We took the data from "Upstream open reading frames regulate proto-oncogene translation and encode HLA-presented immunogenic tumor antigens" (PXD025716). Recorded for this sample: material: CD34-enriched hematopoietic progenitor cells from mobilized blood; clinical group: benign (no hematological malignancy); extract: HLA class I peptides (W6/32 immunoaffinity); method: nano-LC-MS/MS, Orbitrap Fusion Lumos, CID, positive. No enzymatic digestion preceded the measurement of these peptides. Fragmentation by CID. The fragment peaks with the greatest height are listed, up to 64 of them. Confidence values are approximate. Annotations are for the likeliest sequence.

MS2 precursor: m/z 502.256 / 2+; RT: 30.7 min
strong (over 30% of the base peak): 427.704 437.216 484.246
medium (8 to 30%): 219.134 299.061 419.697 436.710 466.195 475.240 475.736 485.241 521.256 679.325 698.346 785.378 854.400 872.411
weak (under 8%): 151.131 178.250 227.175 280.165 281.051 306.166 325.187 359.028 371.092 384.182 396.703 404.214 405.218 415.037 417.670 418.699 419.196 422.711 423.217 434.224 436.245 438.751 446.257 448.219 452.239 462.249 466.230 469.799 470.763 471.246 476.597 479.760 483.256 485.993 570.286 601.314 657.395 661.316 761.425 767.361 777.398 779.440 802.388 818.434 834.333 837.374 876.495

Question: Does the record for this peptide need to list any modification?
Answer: No, there is none to report.

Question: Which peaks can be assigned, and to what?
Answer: y2 +SL (219.13); y3 +S (306.17); y4 +Q (434.22); y5 +S (521.26); y7 +SA (679.33); b3 +QPV (325.19); b5 +SA (483.26); b6 +S (570.29); b7 +Q (698.35); b8 +S (785.38); b9 +S (872.41); y7-H2O (661.32); b5-NH3 (466.23); b8-H2O (767.36); b9-H2O (854.40)

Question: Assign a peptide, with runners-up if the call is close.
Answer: QPVSASQSSL (near certain, 99%)

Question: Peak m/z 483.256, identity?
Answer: m/z: 483.256 | Ion: b5 | Description: the first 5 residues (QPVSA), charge 1+

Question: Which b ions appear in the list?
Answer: b3, b5, b6, b7, b8 and b9.

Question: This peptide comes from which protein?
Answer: Zinc finger and BTB domain-containing protein 44 (ZBTB44, Q8NCP5), residues 305 to 314.